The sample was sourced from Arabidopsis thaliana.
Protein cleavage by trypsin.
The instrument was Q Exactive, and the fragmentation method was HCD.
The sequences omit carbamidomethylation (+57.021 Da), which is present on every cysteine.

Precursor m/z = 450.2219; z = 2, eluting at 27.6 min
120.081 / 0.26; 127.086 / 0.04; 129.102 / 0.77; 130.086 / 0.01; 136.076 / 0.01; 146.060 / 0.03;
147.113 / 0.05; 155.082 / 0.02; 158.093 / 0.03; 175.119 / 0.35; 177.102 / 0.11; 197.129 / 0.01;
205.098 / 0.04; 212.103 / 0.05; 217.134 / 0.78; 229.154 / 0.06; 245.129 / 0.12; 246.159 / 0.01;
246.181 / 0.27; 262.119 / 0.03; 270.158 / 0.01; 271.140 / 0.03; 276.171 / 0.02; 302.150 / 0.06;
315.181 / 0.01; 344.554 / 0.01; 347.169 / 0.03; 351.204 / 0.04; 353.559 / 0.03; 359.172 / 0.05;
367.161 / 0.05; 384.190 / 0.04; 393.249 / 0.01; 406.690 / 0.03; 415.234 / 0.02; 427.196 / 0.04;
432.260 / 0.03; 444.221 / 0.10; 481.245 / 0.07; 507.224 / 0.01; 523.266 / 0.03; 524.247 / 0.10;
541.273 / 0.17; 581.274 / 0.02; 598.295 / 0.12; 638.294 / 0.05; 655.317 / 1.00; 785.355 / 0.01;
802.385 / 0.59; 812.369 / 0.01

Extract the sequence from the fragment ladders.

The precursor at m/z 450.2219, charge 2+, has a neutral mass of 898.429 Da.

The y-ion series, read from the C-terminus, with a start of 19.018 (water plus a proton):
y1 175.119: +156.101 = R
y3 347.169: +172.050 = a gap that fits D + G (order open)
y4 444.221: +97.052 = P
y5 541.273: +97.052 = P
y6 598.295: +57.022 = G
y7 655.317: +57.022 = G
y8 802.385: +147.068 = F
From the last y ion to the intact peptide (MH+): 97.05 = P

b series, N-terminal end first, starting from the mass of a proton (1.007):
b2 245.129: +244.122 = a gap that fits F + P, or L/I + M (order open)
b3 302.150: +57.021 = G
b4 359.172: +57.022 = G

Together the steps give PFGGPP[172.050]R, with each open stretch written as its mass.

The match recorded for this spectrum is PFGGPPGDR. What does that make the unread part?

172.050 = GD (calculated 172.048)
Total: 898.430 Da calculated, 898.429 Da from the precursor.

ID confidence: 0.99
Matched peaks:
y7+ 655.317
a2+ 217.134
y8+ 802.385
y1+ 175.119
imm. F 120.081
y5+ 541.273
b2+ 245.129
y6+ 598.295
int(FG-CO) 177.102
y4+ 444.221
y5-NH3+ 524.247
b3+ 302.150
int(PPGD) 367.161
int(GGP) 212.103
y7-NH3+ 638.294
b4+ 359.172
int(FG) 205.098
int(GP-CO) 127.086
y4-NH3+ 427.196
y5++ 271.140
y1-NH3+ 158.093
y5-H2O+ 523.266
y3+ 347.169
int(FGG) 262.119
int(GP) 155.082
y6-NH3+ 581.274
y8-NH3+ 785.355